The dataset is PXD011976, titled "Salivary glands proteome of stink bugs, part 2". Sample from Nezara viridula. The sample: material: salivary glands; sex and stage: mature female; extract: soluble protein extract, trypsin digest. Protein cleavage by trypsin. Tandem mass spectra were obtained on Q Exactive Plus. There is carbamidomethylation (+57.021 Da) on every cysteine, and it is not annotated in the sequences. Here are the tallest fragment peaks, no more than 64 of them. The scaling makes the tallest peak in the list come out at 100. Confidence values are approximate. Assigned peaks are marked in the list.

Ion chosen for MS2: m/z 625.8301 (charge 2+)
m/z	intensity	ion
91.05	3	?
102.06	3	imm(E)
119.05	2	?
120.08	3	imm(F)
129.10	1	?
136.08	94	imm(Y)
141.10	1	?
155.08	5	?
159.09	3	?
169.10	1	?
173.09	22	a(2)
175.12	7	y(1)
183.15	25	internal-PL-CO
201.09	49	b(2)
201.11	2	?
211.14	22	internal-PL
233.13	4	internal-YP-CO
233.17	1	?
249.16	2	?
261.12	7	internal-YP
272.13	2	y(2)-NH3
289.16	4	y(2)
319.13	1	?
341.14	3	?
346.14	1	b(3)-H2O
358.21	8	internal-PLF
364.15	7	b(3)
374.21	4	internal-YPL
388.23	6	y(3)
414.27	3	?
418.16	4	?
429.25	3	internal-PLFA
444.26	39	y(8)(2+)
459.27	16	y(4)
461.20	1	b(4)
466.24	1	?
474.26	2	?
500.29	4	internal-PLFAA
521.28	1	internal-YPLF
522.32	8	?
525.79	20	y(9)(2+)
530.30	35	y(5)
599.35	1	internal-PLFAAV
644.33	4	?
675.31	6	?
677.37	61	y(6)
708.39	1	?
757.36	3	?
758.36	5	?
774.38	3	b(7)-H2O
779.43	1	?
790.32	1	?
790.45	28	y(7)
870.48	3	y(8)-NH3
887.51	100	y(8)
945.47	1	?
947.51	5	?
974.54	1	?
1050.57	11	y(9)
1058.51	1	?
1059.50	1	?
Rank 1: AEYPLFAAVNR - confident
Modified residues: none | Chemical formula: C58H87N15O16 | Matched intensity: 89% | From protein: Cytosol aminopeptidase domain-containing protein (NEZAVI_LOCUS5220, A0A9P0H4J2) | Residues: 219-229 | Residues the ladder does not order: A1-E2